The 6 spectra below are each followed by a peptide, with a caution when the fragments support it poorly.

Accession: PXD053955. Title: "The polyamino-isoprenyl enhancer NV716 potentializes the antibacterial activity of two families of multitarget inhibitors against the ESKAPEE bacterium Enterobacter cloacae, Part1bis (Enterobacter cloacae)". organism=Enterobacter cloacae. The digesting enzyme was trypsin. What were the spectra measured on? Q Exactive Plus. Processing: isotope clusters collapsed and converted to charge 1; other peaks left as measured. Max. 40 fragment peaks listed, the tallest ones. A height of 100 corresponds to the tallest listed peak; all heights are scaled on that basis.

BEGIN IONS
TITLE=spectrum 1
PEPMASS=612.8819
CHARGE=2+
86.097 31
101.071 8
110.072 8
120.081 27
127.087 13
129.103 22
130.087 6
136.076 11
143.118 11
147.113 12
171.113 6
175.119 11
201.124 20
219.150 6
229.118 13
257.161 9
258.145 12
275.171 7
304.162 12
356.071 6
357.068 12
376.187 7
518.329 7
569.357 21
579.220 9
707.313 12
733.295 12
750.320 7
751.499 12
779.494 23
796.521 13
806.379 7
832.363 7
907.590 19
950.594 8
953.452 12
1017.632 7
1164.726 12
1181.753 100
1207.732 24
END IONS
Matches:
1) RLLWPIK(+43.01)QK (90%)
Elemental formula: C58H97N17O12 | Explained intensity: 29% | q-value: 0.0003
Fragment assignments: 86.10: L/I immonium | 101.07: Q immonium | 129.10: y1-H2O | 130.09: y1-NH3 | 147.11: y1 | 257.16: y2-H2O | 258.15: y2-NH3 | 275.17: y2 | 569.36: b4 | 751.50: a6 | 779.49: b6 | 950.59: b7

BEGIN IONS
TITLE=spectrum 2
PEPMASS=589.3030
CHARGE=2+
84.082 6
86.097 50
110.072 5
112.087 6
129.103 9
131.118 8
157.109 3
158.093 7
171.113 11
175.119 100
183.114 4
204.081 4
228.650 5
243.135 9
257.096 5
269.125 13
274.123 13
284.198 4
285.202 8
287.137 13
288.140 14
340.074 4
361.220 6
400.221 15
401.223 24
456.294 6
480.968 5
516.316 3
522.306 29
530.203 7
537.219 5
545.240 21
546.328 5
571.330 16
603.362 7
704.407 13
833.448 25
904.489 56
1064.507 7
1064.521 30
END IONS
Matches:
1) IC(+57.02)AETGK(+57.02)SVR (75%)
Fragment assignments: 86.10: L/I immonium | 112.09: R-NH3 immonium | 157.11: y1-H2O | 158.09: y1-NH3 | 175.12: y1 | 274.12: b2 | 361.22: y3 | 603.36: y5 | 704.41: y6 | 833.45: y7 | 904.49: y8 | 1064.52: y9

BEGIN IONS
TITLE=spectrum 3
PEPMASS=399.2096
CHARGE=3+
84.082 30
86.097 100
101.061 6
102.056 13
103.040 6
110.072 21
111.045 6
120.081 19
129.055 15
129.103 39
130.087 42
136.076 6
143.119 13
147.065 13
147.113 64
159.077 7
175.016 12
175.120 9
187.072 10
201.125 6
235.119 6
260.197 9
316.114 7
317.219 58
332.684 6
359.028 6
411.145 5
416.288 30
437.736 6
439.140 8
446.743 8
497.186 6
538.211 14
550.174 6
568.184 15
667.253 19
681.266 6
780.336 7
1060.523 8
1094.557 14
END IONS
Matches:
1) VGEEVEIVGIK with an aluminium ion in place of three protons (+23.958 Da) (unlocalised) (90%)
Fragment assignments: 84.08: K-NH3 immonium | 86.10: L/I immonium | 102.06: E immonium | 129.10: a2 | 130.09: y1-NH3 | 147.11: y1 | 159.08: internal GE-CO | 187.07: internal GE | 260.20: y2 | 317.22: y3 | 411.15: a4 | 416.29: y4 | 439.14: b4 | 446.74: y8-H2O^2 | 538.21: b5 | 667.25: b6 | 780.34: b7

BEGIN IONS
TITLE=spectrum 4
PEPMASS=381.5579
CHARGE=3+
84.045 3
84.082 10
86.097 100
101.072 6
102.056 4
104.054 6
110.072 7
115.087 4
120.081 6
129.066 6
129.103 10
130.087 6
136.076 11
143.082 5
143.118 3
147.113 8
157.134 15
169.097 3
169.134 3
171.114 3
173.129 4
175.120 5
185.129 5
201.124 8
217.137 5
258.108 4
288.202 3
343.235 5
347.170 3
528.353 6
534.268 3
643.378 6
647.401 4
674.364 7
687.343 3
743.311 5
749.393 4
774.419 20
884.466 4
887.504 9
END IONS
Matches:
1) IAALMDK(+57.02)PVK (70%)
Fragment assignments: 84.08: K-NH3 immonium | 86.10: L/I immonium | 104.05: M immonium | 115.09: internal AA-CO | 129.10: y1-H2O | 130.09: y1-NH3 | 143.08: internal AA | 147.11: y1 | 157.13: a2 | 185.13: b2 | 343.24: y3 | 528.35: y4 | 643.38: y5 | 774.42: y6 | 887.50: y7

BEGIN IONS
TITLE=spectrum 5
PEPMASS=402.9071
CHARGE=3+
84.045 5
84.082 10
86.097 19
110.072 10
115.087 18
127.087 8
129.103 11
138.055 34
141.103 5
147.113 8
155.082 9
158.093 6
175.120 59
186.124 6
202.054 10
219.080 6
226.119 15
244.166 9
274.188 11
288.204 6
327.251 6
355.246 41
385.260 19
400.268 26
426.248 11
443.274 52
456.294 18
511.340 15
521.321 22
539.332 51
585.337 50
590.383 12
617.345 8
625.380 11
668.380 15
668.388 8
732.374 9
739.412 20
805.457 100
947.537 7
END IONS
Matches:
1) RVVPSPQPK(+43.01)R (40%)
Fragment assignments: 84.05: Q-NH3 immonium | 158.09: y1-NH3 | 175.12: y1 | 327.25: a3 | 355.25: b3 | 426.25: y3-NH3 | 443.27: y3 | 511.34: a5 | 521.32: b5-H2O | 539.33: b5 | 668.39: y5

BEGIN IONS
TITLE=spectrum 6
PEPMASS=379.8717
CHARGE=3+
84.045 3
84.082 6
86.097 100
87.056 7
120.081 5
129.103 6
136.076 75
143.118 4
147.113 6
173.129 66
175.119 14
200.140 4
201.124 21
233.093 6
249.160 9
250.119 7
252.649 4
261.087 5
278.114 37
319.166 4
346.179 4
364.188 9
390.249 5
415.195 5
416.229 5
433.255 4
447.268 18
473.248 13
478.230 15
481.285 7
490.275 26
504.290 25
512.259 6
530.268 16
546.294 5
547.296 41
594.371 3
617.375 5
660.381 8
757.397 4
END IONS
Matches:
1) SLYNLGGSK(+43.01)R (90%)
Elemental formula: C48H80N16O16 | Explained intensity: 77% | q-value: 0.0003
Fragment assignments: 86.10: L/I immonium | 87.06: N immonium | 136.08: Y immonium | 173.13: a2 | 175.12: y1 | 201.12: b2 | 250.12: internal YN-CO | 278.11: internal YN | 346.18: b3-H2O | 364.19: b3 | 416.23: y3-NH3 | 433.26: y3 | 473.25: y4-NH3 | 478.23: b4 | 490.28: y4 | 530.27: y5-NH3 | 547.30: y5 | 660.38: y6 | 757.40: y7-NH3